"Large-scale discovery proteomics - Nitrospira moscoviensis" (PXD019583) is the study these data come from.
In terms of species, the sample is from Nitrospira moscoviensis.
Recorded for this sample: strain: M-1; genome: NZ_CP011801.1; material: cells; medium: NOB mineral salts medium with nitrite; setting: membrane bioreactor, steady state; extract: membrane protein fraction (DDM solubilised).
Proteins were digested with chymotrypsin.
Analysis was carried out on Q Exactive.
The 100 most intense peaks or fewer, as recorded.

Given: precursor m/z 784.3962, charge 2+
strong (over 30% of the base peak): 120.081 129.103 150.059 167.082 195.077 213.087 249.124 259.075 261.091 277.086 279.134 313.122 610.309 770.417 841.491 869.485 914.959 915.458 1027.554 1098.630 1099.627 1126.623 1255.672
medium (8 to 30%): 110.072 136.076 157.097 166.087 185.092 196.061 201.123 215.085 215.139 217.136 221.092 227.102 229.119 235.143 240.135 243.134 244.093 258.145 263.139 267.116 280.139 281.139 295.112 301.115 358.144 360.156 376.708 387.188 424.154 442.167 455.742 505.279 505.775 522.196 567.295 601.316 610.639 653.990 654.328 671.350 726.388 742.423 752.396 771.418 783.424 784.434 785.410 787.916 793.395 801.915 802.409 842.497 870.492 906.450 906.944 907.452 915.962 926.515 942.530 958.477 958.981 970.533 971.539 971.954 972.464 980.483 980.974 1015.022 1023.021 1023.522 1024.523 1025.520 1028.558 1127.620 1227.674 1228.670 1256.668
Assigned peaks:
  166.087 y1
  313.122 y2
  442.167 y3
  671.350 b6
  770.417 b7
  869.485 b8
  970.533 b9
  1027.554 b10
  1126.623 b11
  1255.672 b12
  249.124 y2-CH4SO
  295.112 y2-H2O
  424.154 y3-H2O
  980.483 y9-H2O
  654.328 b6-NH3
  376.708 b7-H2O++
  505.279 b10-H2O++
  742.423 a7
  841.491 a8
  1098.630 a11
  1227.674 a12
  752.396 parent-CH4SO++
  240.135 internal-VTG-H2O
  258.145 internal-VTG
  387.188 internal-TGVE
  120.081 imm(F)
  771.418 b7 isotope
  842.497 a8 isotope
  870.492 b8 isotope
  971.539 b9 isotope
  1028.558 b10 isotope
  1099.627 a11 isotope
  1127.620 b11 isotope
  1228.670 a12 isotope
  1256.668 b12 isotope
Leading candidate: RPTQSTVVTGVEM(ox)F (firm, 99%)
Theoretical neutral mass: 1566.7712 Da
Mass error: +4.2 ppm
Intensity explained: 42%
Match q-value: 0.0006
Species: Nitrospira moscoviensis
Precursor neutral mass: 1566.778 Da